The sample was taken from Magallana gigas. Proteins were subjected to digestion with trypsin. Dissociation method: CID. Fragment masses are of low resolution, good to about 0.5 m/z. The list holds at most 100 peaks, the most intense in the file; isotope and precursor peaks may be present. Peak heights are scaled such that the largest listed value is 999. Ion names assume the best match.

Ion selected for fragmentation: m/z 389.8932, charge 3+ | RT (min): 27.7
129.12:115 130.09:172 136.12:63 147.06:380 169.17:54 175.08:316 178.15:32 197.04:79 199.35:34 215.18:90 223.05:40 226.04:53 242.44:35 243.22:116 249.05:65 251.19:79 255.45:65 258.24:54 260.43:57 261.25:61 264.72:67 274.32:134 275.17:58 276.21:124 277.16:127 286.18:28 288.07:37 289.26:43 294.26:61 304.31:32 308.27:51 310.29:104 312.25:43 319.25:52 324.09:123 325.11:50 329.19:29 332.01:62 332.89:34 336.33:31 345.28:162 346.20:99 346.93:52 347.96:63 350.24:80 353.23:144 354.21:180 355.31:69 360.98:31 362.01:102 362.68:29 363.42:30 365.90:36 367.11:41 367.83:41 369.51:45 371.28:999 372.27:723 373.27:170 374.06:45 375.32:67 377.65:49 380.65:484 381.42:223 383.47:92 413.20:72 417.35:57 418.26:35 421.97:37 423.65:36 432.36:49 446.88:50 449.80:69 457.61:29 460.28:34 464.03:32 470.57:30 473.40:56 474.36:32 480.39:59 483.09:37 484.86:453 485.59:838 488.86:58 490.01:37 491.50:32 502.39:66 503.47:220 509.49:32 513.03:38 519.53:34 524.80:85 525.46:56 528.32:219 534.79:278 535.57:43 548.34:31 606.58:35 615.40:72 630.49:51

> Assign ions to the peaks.
mz,ion
147.06,y1 +K
528.32,y4 +RPK
129.12,y1-H2O
130.09,y1-NH3
354.21,y3-H2O
136.12,Imm-Y

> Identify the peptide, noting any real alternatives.
EYHIPRPKK
How sure: good, 90%